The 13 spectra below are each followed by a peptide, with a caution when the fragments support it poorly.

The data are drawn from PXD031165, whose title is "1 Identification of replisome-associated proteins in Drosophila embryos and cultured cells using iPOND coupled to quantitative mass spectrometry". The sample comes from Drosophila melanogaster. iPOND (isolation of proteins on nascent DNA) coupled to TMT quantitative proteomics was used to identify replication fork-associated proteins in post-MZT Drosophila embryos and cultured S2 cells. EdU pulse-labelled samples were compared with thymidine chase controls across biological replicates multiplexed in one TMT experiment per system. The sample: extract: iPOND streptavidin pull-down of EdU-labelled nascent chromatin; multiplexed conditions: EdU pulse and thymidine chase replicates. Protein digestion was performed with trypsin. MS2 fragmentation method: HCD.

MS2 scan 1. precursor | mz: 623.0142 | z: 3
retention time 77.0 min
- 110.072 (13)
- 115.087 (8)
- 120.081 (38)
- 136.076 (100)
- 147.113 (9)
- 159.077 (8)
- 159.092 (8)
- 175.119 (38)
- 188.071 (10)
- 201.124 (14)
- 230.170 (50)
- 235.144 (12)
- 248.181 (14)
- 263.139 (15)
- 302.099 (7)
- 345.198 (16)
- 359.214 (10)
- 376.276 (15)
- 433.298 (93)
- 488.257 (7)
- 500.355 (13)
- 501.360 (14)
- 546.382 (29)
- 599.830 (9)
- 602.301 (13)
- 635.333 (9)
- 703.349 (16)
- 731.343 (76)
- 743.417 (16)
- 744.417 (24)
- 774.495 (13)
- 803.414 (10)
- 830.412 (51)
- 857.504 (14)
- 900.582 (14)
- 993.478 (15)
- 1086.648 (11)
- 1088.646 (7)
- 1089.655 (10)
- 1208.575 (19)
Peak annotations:
* 136.076 = immonium Y
* 230.170 = tag ion
* 235.144 = internal VY-CO
* 263.139 = internal VY
* 359.214 = b1
* 376.276 = y1
* 433.298 = y2
* 488.257 = b2
* 546.382 = y3
* 602.301 = b3
* 703.349 = a4
* 731.343 = b4
* 774.495 = y5
* 830.412 = b5
* 993.478 = b6
Best hit: [TMT6plex]-EENEVYVDLLGK[TMT6plex] isolated at M+1, 99%
Backbone bonds with an ion: 10 of 11
Organism: Drosophila melanogaster
Precursor neutral mass: 1866.021 Da (M+1 peak)

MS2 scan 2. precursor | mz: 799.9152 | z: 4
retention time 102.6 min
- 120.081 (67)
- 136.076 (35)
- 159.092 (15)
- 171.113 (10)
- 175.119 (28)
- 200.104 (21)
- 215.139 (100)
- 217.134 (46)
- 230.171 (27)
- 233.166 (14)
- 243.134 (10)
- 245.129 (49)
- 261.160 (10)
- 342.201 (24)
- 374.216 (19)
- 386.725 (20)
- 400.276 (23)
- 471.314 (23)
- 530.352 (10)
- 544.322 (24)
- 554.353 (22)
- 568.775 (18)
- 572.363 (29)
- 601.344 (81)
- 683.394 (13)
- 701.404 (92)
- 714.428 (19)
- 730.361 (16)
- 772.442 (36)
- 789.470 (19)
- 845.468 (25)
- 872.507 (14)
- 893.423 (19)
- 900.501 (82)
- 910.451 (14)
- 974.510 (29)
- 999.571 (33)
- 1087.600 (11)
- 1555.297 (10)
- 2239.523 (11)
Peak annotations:
* 120.081 = immonium F
* 171.113 = internal VA
* 175.119 = y1
* 200.104 = internal AQ
* 215.139 = internal IE-CO
* 217.134 = internal PF-CO
* 230.171 = tag ion
* 233.166 = internal FL-CO
* 243.134 = internal IE
* 245.129 = internal PF
* 261.160 = internal FL
* 374.216 = y4
* 400.276 = b2
* 471.314 = b3
* 544.322 = y6
* 554.353 = b4-H2O
* 572.363 = b4
* 601.344 = y7
* 683.394 = b5-H2O
* 701.404 = b5
* 714.428 = y8
* 772.442 = b6
* 845.468 = y9
* 872.507 = a7
* 900.501 = b7
* 974.510 = y10
* 999.571 = b8
* 1087.600 = y11
Best hit: [TMT6plex]-AVATEAQVPFLSMNGSEFIEMIGGLGAAR isolated at M+1, 95%
Backbone bonds with an ion: 15 of 28
Organism: Drosophila melanogaster
Precursor neutral mass: 3195.632 Da (M+1 peak)

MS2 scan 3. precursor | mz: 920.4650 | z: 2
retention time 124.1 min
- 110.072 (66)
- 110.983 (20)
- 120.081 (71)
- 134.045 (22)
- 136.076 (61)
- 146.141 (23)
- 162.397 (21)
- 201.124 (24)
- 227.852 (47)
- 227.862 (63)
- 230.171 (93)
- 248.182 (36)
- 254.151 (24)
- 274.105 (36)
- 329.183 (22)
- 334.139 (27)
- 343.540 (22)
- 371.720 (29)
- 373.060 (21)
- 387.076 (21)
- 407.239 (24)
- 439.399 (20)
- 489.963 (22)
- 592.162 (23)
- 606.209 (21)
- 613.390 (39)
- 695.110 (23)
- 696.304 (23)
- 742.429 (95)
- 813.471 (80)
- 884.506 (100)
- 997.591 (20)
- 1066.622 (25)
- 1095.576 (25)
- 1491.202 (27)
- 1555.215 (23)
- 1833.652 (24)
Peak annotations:
* 134.045 = y1
* 136.076 = immonium Y
* 230.171 = tag ion
* 274.105 = internal TGD
* 613.390 = b5
* 742.429 = b6
* 813.471 = b7
* 884.506 = b8
* 997.591 = b9
* 1066.622 = b10-H2O
Best hit: [TMT6plex]-AGGVVEAAISYTGDVSD, 85%
Backbone bonds with an ion: 6 of 16
Precursor neutral mass: 1838.915 Da

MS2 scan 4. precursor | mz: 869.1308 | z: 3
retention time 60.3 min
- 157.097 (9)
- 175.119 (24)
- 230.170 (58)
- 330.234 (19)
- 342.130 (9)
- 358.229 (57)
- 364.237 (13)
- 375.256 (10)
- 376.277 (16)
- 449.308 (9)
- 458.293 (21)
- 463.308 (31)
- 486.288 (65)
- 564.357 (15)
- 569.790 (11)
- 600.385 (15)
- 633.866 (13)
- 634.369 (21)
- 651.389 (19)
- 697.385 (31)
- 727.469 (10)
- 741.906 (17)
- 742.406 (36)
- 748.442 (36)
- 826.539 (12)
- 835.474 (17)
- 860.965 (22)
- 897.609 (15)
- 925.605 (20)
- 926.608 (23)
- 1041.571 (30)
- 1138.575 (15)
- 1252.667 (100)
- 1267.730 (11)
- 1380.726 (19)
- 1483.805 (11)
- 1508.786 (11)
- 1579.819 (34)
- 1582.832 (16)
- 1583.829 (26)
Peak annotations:
* 230.170 = tag ion
* 342.130 = internal PED
* 364.237 = b4(2+)
* 376.277 = y1
* 463.308 = y2
* 564.357 = y3
* 633.866 = b9(2+)
* 634.369 = b9(2+) isotope
* 651.389 = y4
* 727.469 = b4
* 741.906 = b11(2+)
* 742.406 = b11(2+) isotope
* 748.442 = y5
* 826.539 = b5
* 835.474 = y6
* 897.609 = a6
* 925.605 = b6
* 926.608 = b6 isotope
Best hit: [TMT6plex]-IRVEVVPEDTDATDSPSTSK[TMT6plex] isolated at M+1, 99%
Backbone bonds with an ion: 11 of 19
Organism: Drosophila melanogaster
Precursor neutral mass: 2604.371 Da (M+1 peak)

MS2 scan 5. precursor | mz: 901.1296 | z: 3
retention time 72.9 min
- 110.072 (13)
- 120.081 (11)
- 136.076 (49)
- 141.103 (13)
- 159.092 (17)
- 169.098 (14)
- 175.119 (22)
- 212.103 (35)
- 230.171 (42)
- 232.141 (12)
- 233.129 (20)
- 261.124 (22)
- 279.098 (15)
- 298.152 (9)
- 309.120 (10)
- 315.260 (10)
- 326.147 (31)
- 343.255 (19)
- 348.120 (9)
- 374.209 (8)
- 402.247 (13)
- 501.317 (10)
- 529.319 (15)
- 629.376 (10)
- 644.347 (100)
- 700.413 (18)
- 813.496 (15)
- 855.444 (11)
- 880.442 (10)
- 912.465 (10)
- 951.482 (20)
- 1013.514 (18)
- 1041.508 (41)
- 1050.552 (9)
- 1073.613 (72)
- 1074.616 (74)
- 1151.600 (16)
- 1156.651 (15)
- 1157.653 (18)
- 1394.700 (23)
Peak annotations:
* 136.076 = immonium Y
* 175.119 = y1
* 212.103 = internal PN
* 230.171 = tag ion
* 232.141 = y2
* 233.129 = internal PY-CO
* 261.124 = internal PY
* 315.260 = a1
* 326.147 = internal PNN
* 343.255 = b1
* 374.209 = internal PYI
* 402.247 = y4
* 501.317 = y5
* 529.319 = b3
* 629.376 = y6
* 644.347 = b4
* 700.413 = y7
* 813.496 = y8
* 855.444 = b6
* 912.465 = b7
* 1013.514 = a8
* 1041.508 = b8
* 1073.613 = y10
* 1074.616 = y10 isotope
* 1156.651 = y11-CH4SO
* 1157.653 = y11-CH4SO isotope
Best hit: [TMT6plex]-IGEDPNGEPNNLM[Oxidation]PYIAQVAVGR isolated at M+2, 95%
Backbone bonds with an ion: 14 of 22
Organism: Drosophila melanogaster
Precursor neutral mass: 2700.367 Da (M+2 peak)

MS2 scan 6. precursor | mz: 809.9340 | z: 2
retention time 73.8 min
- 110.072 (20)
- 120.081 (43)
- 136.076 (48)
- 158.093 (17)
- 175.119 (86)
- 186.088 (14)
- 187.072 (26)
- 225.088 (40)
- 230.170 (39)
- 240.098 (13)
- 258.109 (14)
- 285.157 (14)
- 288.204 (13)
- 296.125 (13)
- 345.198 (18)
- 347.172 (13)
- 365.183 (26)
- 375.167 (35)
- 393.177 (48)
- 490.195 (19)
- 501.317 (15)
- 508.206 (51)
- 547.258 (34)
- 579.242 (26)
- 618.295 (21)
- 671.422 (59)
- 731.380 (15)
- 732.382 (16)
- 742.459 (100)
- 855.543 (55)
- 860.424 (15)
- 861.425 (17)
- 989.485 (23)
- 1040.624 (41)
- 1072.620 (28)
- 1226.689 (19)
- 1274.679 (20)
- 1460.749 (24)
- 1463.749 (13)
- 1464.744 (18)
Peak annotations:
* 158.093 = y1-NH3
* 175.119 = y1
* 230.170 = tag ion
* 345.198 = b1
* 547.258 = b3
* 618.295 = b4
* 731.380 = b5
* 860.424 = b6
Best hit: [TMT6plex]-DSDALEQ[Deamidated]VAALTR, 50%; else [TMT6plex]-DSDALEQVAALTR isolated at M+1, 40%
Precursor neutral mass: 1617.853 Da

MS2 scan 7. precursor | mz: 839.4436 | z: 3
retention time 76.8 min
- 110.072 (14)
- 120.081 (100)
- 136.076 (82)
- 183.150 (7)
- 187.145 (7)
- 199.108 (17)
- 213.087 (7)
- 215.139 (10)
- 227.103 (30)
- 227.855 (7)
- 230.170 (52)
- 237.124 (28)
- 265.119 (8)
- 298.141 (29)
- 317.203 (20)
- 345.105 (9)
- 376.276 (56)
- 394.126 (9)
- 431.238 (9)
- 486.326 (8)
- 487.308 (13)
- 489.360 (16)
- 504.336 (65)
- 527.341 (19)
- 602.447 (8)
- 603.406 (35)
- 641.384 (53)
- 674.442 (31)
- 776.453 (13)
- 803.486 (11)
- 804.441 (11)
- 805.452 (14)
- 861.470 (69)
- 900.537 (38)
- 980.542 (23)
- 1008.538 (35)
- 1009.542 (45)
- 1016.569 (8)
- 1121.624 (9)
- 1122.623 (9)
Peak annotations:
* 120.081 = immonium F
* 136.076 = immonium Y
* 187.145 = internal IT-CO
* 199.108 = internal PE-CO
* 213.087 = internal DP
* 215.139 = internal IT
* 227.103 = internal PE
* 230.170 = tag ion
* 237.124 = internal TY-CO
* 265.119 = internal TY
* 298.141 = internal PEA
* 317.203 = b1
* 376.276 = y1
* 394.126 = internal YDD
* 486.326 = y2-H2O
* 487.308 = y2-NH3
* 504.336 = y2
* 527.341 = b3
* 603.406 = y3
* 641.384 = b4
* 674.442 = y4
* 776.453 = a5
* 803.486 = y5
* 804.441 = b5
* 861.470 = b6
* 900.537 = y6
* 980.542 = a7
* 1008.538 = b7
* 1009.542 = b7 isotope
* 1121.624 = b8
* 1122.623 = b8 isotope
Best hit: [TMT6plex]-SPLNYGFITYDDPEAVQK[TMT6plex] isolated at M+1, 99%
Backbone bonds with an ion: 13 of 17
Organism: Drosophila melanogaster
Precursor neutral mass: 2515.309 Da (M+1 peak)

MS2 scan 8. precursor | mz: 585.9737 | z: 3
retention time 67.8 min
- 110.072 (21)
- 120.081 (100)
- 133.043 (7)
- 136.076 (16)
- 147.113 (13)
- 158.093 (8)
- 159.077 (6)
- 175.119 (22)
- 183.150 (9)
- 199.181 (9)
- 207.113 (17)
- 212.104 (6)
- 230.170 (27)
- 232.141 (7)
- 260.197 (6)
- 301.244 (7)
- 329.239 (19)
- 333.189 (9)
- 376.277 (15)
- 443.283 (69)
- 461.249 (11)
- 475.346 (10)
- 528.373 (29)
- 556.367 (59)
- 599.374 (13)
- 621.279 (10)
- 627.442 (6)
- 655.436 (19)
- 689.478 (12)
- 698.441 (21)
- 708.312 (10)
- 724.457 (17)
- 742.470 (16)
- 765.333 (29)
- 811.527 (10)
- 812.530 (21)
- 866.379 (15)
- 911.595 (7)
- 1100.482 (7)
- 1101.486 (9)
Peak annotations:
* 120.081 = immonium F
* 133.043 = immonium C(cam)
* 158.093 = y1-NH3
* 159.077 = internal TG
* 175.119 = y1
* 230.170 = tag ion
* 232.141 = y2
* 301.244 = a1
* 329.239 = b1
* 333.189 = y3
* 443.283 = b2
* 461.249 = y4
* 528.373 = a3
* 556.367 = b3
* 621.279 = y5
* 627.442 = a4
* 655.436 = b4
* 708.312 = y6
* 724.457 = b5-H2O
* 742.470 = b5
* 765.333 = y7
* 866.379 = y8
* 1100.482 = y10
* 1101.486 = y10 isotope
Best hit: [TMT6plex]-VNLVSFTGSC[Carbamidomethyl]QTGR isolated at M+1, 99%
Backbone bonds with an ion: 13 of 13
Organism: Drosophila melanogaster
Precursor neutral mass: 1754.899 Da (M+1 peak)

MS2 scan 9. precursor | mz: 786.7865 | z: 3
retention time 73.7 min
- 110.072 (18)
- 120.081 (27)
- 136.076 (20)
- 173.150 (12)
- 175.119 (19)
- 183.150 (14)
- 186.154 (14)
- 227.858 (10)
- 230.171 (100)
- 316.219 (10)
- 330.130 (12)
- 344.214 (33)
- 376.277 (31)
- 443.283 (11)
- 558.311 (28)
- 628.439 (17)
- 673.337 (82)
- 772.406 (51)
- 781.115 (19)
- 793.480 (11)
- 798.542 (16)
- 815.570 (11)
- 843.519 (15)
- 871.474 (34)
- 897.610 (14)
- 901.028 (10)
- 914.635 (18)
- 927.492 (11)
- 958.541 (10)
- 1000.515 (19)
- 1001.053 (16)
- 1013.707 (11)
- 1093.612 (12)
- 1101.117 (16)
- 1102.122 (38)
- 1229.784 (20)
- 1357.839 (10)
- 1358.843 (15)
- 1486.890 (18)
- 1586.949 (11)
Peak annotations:
* 230.171 = tag ion
* 316.219 = a1
* 330.130 = internal VDD
* 344.214 = b1
* 376.277 = y1
* 443.283 = b2
* 558.311 = b3
* 628.439 = y3-NH3
* 673.337 = b4
* 772.406 = b5
* 793.480 = y12(2+)
* 798.542 = y5-NH3
* 815.570 = y5
* 871.474 = b6
* 897.610 = y6-NH3
* 914.635 = y6
* 1000.515 = b7
* 1013.707 = y7
* 1229.784 = y9
* 1357.839 = y10
* 1358.843 = y10 isotope
* 1486.890 = y11
Best hit: [TMT6plex]-NVDDVVEQSEVVAVLRK[TMT6plex] isolated at M+1, 99%
Backbone bonds with an ion: 12 of 16
Organism: Drosophila melanogaster
Precursor neutral mass: 2357.338 Da (M+1 peak)

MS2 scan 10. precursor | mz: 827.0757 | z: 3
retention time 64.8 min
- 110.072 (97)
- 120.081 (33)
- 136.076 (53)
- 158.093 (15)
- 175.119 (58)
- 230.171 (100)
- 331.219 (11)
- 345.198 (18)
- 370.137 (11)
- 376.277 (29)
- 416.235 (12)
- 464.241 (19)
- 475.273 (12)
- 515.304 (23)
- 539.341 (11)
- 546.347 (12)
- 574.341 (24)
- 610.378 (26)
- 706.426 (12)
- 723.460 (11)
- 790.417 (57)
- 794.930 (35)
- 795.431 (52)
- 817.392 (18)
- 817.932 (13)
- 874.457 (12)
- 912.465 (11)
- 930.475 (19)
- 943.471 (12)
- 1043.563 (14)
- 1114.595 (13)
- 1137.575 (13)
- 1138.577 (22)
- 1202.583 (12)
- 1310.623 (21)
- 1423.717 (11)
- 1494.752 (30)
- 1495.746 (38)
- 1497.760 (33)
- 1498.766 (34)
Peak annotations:
* 110.072 = immonium H
* 136.076 = immonium Y
* 158.093 = y1-NH3
* 175.119 = y1
* 230.171 = tag ion
* 331.219 = b1
* 464.241 = b7(2+)
* 475.273 = b3
* 546.347 = a4
* 574.341 = b4
* 706.426 = y6
* 790.417 = b6
* 1202.583 = y10
Best hit: [TMT6plex]-TSGVTDHYALDDEHALYLAR isolated at M+3, 85%
Backbone bonds with an ion: 8 of 19
Organism: Drosophila melanogaster
Precursor neutral mass: 2478.205 Da (M+3 peak)

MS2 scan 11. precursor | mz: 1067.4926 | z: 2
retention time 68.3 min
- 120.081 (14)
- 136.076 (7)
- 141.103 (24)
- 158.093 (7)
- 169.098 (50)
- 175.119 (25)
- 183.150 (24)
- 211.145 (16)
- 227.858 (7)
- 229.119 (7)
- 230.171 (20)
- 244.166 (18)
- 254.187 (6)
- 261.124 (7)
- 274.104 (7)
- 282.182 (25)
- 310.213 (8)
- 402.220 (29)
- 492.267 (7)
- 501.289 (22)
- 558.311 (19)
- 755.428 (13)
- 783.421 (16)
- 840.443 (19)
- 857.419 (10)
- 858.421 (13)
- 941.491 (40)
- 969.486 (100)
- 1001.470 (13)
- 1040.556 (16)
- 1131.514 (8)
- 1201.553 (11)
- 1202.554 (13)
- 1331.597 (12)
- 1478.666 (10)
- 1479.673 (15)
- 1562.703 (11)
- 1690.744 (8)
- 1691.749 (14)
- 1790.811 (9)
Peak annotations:
* 120.081 = immonium F
* 136.076 = immonium Y
* 141.103 = a2
* 158.093 = y1-NH3
* 169.098 = b2
* 175.119 = y1
* 254.187 = a3
* 274.104 = internal EGS
* 282.182 = b3
* 310.213 = internal PIV
* 857.419 = y7
* 1001.470 = y9
* 1201.553 = y11
* 1202.554 = y11 isotope
Best hit: APIVEM[Oxidation]FEAEGSPYYSTAR, 85%
Backbone bonds with an ion: 6 of 18
Organism: Drosophila melanogaster
Precursor neutral mass: 2132.971 Da

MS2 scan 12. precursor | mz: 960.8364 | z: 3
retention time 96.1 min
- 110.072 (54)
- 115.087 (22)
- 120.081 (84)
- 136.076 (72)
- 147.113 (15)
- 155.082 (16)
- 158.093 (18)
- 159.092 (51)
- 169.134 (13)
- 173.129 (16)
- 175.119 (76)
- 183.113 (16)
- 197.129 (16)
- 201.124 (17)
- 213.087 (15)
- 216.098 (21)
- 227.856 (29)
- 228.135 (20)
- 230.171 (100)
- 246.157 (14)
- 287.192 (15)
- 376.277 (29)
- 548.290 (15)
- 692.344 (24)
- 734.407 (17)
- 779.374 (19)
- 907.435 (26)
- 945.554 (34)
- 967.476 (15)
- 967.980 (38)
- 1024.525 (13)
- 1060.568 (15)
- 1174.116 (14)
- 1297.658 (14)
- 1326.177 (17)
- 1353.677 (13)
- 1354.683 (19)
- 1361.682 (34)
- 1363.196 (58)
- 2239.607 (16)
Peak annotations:
* 158.093 = y1-NH3
* 175.119 = y1
* 230.171 = tag ion
* 287.192 = b1
* 548.290 = b4
* 692.344 = b6
* 779.374 = b7
* 907.435 = b8
* 945.554 = y8
* 967.476 = b17(2+)
* 967.980 = b17(2+) isotope
Best hit: [TMT6plex]-GSSSSGSQVNVESLRNDIVSLLNMR isolated at M+2, 85%
Backbone bonds with an ion: 7 of 24
Organism: Drosophila melanogaster
Precursor neutral mass: 2879.487 Da (M+2 peak)

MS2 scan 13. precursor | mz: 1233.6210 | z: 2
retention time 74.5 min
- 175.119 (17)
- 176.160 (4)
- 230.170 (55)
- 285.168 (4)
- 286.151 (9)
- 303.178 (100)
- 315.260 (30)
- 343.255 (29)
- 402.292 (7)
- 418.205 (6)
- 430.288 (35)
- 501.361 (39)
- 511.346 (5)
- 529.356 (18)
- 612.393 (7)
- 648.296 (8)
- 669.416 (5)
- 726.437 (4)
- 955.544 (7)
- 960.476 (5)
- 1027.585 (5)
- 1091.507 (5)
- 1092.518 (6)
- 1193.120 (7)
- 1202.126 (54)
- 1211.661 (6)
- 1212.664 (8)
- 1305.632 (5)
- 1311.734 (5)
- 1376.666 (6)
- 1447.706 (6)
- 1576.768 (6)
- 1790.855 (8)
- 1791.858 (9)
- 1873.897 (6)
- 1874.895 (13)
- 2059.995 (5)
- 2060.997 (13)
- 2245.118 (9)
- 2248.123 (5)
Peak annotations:
* 175.119 = y1
* 230.170 = tag ion
* 285.168 = y2-H2O
* 286.151 = y2-NH3
* 303.178 = y2
* 315.260 = a1
* 343.255 = b1
* 402.292 = a2
* 418.205 = y3
* 430.288 = b2
* 501.361 = a3
* 511.346 = b3-H2O
* 529.356 = b3
* 612.393 = b4-CH4SO
* 648.296 = y5
* 669.416 = b5-CH4SO
* 726.437 = b6-CH4SO
* 955.544 = b8-CH4SO
* 960.476 = y8
* 1211.661 = b11-CH4SO
* 1212.664 = b11-CH4SO isotope
Best hit: [TMT6plex]-ISVM[Oxidation]GGTQAANVMAQITEDQR isolated at M+1, 70%; else [TMT6plex]-ISVMGGTQAANVM[Oxidation]AQITEDQR isolated at M+1, 15%
Organism: Drosophila melanogaster
Precursor neutral mass: 2465.227 Da (M+1 peak)